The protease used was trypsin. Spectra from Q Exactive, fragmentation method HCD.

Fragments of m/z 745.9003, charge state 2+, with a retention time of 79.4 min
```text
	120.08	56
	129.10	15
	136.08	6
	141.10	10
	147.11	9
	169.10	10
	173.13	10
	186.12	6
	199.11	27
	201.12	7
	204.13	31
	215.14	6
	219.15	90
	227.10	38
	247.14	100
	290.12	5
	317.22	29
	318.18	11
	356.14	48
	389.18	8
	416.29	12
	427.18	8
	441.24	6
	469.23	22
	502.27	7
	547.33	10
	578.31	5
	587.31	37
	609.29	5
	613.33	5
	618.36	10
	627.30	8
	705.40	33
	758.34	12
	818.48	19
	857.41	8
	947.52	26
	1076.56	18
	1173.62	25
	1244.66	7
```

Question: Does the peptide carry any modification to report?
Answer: No, none to report.

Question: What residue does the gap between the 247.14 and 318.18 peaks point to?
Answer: A residue mass of 71.04, that of alanine (A), matches the observed gap of 71.04.

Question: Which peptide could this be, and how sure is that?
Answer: VFAPEEISAMVLGK
Estimated confidence: very strong, 99%

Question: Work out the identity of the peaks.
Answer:
- immonium F, 120.08
- y1-18, 129.10
- AP-28 internal, 141.10
- y1, 147.11
- AP internal, 169.10
- IS-28 internal, 173.13
- y2-18, 186.12
- PE-28 internal, 199.11
- IS internal, 201.12
- y2, 204.13
- a2, 219.15
- PE internal, 227.10
- b2, 247.14
- SAM internal, 290.12
- y3, 317.22
- b3, 318.18
- PEE internal, 356.14
- SAMV internal, 389.18
- y4, 416.29
- APEE internal, 427.18
- PEEI internal, 469.23
- y5, 547.33
- y11-18^2, 578.31
- y11^2, 587.31
- y6, 618.36
- PEEISA internal, 627.30
- y7, 705.40
- y8, 818.48
- y9, 947.52
- y10, 1076.56
- y11, 1173.62
- y12, 1244.66

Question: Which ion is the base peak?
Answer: The peak at m/z 247.14 comes from b2, that is, the first 2 residues (VF), charge 1+.